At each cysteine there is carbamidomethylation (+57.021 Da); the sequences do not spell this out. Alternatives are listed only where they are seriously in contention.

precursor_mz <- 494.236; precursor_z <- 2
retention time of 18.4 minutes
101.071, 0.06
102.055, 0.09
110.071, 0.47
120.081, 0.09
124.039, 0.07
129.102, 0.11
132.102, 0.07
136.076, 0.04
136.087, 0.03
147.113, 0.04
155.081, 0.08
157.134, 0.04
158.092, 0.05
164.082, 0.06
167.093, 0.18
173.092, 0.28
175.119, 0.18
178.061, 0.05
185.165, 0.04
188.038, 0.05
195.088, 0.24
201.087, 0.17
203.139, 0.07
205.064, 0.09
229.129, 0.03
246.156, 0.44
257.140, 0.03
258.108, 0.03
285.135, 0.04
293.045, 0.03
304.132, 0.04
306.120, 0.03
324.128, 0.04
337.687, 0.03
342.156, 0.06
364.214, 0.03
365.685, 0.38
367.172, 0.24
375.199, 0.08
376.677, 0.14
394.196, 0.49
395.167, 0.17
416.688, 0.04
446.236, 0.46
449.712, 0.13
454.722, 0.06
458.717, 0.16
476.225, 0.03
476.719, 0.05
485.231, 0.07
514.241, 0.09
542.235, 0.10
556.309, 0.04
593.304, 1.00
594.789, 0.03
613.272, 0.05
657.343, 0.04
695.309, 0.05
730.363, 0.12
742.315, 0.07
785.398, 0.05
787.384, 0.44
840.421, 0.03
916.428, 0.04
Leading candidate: AEGHFAEAR [0.99]
Modified residues: none
Elemental formula: C42H62N14O14
Matched intensity: 80%
Backbone bonds with an ion: 8 of 8
Precursor neutral mass: 986.457 Da
Cleavage: one end was not made by the enzyme
Residues the ladder does not order: none
Peak identities:
101.071, 0.06 "none"
102.055, 0.09 "imm E"
110.071, 0.47 "imm H"
120.081, 0.09 "imm F"
124.039, 0.07 "none"
129.102, 0.11 "none"
132.102, 0.07 "none"
136.076, 0.04 "none"
136.087, 0.03 "none"
147.113, 0.04 "none"
155.081, 0.08 "none"
157.134, 0.04 "none"
158.092, 0.05 "y(1)-NH3"
164.082, 0.06 "none"
167.093, 0.18 "int. GH-CO"
173.092, 0.28 "a(2)"
175.119, 0.18 "y(1)"
178.061, 0.05 "none"
185.165, 0.04 "none"
188.038, 0.05 "none"
195.088, 0.24 "int. GH"
201.087, 0.17 "b(2)"
203.139, 0.07 "none"
205.064, 0.09 "none"
229.129, 0.03 "y(2)-NH3"
246.156, 0.44 "y(2)"
257.140, 0.03 "int. HF-CO"
258.108, 0.03 "b(3)"
285.135, 0.04 "int. HF"
293.045, 0.03 "none"
304.132, 0.04 "none"
306.120, 0.03 "int. EGH-H2O"
324.128, 0.04 "int. EGH"
337.687, 0.03 "none"
342.156, 0.06 "int. GHF"
364.214, 0.03 "none"
365.685, 0.38 "y(6)^2"
367.172, 0.24 "a(4)"
375.199, 0.08 "y(3)"
376.677, 0.14 "none"
394.196, 0.49 "y(7)^2"
395.167, 0.17 "b(4)"
416.688, 0.04 "none"
446.236, 0.46 "y(4)"
449.712, 0.13 "y(8)-H2O^2"
454.722, 0.06 "none"
458.717, 0.16 "y(8)^2"
476.225, 0.03 "none"
476.719, 0.05 "none"
485.231, 0.07 "p-H2O^2"
514.241, 0.09 "a(5)"
542.235, 0.10 "b(5)"
556.309, 0.04 "none"
593.304, 1.00 "y(5)"
594.789, 0.03 "none"
613.272, 0.05 "b(6)"
657.343, 0.04 "none"
695.309, 0.05 "none"
730.363, 0.12 "y(6)"
742.315, 0.07 "b(7)"
785.398, 0.05 "none"
787.384, 0.44 "y(7)"
840.421, 0.03 "none"
916.428, 0.04 "y(8)"

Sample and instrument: Protease: trypsin. The mass spectrometer used was Orbitrap Exploris 480, with HCD as the fragmentation method.